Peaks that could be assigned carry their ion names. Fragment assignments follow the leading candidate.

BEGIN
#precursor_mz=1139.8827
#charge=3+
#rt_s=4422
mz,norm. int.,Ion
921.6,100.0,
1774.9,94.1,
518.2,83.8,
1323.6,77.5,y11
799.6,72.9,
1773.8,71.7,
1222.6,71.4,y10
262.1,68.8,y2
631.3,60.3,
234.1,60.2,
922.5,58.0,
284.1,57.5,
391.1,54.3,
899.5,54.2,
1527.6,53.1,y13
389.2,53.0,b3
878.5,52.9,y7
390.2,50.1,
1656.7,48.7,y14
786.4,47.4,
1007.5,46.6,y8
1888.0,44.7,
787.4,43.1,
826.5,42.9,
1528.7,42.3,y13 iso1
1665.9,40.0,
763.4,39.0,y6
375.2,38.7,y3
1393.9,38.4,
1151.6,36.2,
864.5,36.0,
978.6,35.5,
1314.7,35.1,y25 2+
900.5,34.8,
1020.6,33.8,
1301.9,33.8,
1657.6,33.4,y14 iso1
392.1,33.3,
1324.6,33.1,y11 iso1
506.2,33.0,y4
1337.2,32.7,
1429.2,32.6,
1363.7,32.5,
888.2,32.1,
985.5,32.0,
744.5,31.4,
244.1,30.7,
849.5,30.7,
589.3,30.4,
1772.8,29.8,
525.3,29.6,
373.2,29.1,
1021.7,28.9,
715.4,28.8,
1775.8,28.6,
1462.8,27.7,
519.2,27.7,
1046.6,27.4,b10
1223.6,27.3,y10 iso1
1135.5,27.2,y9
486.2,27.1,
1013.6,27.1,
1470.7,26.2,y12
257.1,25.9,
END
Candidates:
* LFQVSTLDAALSGTLSGVEGFTSQEDQEMLSR at M+1 | toss-up, 55%
* LFQ(deam)VSTLDAALSGTLSGVEGFTSQEDQEMLSR | long shot, 15%
Observed mass: 3416.626 Da (M+1 peak)

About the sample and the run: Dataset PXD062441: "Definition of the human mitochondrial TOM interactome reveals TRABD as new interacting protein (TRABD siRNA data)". Species sampled: Homo sapiens. The sample: strain: HEK293 Flp-In T-REx; material: whole cell lysate; medium: SILAC DMEM high glucose with 10% dialyzed FBS; time: 72 h after siRNA transfection; silac mix: TRABD siRNA versus non-targeting siRNA. Protease: trypsin. The instrument was Orbitrap Ascend, and the fragmentation method was HCD. Fragment m/z values are accurate only to about 0.5.